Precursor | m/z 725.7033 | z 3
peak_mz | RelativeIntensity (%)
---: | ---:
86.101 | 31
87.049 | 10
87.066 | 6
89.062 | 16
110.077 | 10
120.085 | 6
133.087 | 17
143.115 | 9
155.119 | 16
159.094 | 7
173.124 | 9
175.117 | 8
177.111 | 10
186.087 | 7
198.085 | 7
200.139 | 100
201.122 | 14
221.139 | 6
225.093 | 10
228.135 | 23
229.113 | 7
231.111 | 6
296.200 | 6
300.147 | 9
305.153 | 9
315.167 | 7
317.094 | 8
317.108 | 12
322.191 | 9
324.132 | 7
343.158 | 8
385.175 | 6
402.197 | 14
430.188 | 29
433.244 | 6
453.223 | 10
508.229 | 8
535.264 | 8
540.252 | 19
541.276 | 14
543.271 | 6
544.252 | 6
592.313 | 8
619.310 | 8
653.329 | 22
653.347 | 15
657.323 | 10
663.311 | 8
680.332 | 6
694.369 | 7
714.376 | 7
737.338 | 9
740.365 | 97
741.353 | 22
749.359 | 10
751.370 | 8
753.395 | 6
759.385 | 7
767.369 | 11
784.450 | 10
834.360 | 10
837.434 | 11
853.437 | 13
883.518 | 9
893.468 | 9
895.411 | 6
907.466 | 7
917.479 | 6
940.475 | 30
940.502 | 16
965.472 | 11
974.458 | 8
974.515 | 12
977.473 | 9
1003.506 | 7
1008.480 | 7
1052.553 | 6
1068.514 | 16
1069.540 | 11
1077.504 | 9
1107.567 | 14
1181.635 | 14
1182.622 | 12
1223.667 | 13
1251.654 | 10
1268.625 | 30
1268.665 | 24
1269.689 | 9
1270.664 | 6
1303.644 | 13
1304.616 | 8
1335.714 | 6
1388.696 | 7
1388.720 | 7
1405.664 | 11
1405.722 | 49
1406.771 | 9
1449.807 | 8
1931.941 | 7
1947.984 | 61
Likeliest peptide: (+57.02)-GIDSNLIHSLQSISLSMFR
Probability: 70%
Runners-up: none of these 30%
Measured neutral mass: 2174.088 Da
Annotated peaks: 175.117 (y1); 322.191 (y2); 453.223 (y3); 540.252 (y4); 653.347 (y5); 740.365 (y6); 940.502 (y8); 1181.635 (y10); 1268.665 (y11); 1405.722 (y12); 1947.984 (y17); 974.515 (y17++); 228.135 (b2); 343.158 (b3); 430.188 (b4); 657.323 (b6); 907.466 (b8); 1107.567 (b10); 1251.654 (y11-NH3); 1388.696 (y12-NH3); 694.369 (y12-H2O++); 977.473 (b9-NH3); 653.329 (b12-NH3++); 753.395 (b14-NH3++); 853.437 (b16-NH3++); 200.139 (a2); 315.167 (a3); 402.197 (a4); 201.122 (internal SL); 317.108 (internal DSN)

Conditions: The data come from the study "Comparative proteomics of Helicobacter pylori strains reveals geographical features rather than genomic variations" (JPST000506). The digestion used trypsin.